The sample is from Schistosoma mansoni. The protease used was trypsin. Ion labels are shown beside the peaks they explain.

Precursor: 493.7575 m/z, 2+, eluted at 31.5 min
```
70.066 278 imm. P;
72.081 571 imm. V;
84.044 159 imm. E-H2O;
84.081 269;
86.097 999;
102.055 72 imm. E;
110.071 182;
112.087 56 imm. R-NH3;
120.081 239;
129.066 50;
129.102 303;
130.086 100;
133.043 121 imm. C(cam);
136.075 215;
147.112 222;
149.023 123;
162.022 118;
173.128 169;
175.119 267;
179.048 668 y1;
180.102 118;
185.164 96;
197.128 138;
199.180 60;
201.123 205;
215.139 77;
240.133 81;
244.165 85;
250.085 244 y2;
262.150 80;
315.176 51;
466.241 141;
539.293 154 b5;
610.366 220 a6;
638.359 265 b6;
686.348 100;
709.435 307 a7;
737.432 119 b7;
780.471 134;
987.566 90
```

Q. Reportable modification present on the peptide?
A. Yes, report carbamidomethylation on C9.

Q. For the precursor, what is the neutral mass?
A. 985.500 Da [(m/z − 1.00728) × 2].

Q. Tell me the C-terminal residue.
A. C (cysteine).

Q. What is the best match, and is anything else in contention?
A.
1. REPVGVVAC(cam) - 98%

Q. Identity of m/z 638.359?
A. Ion: b6. m/z: 638.359. Corresponds to the first 6 residues (REPVGV), charge 1+.

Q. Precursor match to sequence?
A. The calculated m/z comes out at 493.7580, for an error of -1.1 ppm.